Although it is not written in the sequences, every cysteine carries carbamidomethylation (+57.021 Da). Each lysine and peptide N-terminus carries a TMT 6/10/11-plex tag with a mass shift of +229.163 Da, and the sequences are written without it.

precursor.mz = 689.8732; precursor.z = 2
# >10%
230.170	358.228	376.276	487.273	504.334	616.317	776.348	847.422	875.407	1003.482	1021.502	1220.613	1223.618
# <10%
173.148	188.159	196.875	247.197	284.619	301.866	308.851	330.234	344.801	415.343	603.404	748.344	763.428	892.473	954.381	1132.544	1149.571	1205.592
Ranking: {"QEEMQQK": 0.90}
Molecular formula: C52[13C]8H101N13[15N]2O19S
Mass error: -0.7 ppm
Matched intensity: 68%
Cleavages seen: 5 of 6
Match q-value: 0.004
From protein: Rho guanine nucleotide exchange factor 33 (ARHGEF33, A8MVX0)
Taxon: Homo sapiens
Measured neutral mass: 1377.732 Da
Order not fixed by the main ion series: M4-Q5
Peak labels:
230.170  whole tag
330.234  a1
358.228  b1
376.276  y1
487.273  b2
504.334  y2
616.317  b3
763.428  y4
847.422  a5
875.407  b5
892.473  y5
1003.482  b6
1021.502  y6

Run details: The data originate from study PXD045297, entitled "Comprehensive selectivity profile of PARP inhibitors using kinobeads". Organism: Homo sapiens. Kinobeads competition pull-down with PARP inhibitors (olaparib, talazoparib, niraparib) in a lysate mix of human cell lines and placenta, in a 9-point dose-response with TMT quantification. The aim is to find kinase off-targets of each inhibitor. Conditions of this sample: material: lysate mix of HEK293, K-562, HepG2 cells and placenta; method: kinobeads pull-down, TMT labelled. For digestion, trypsin was used.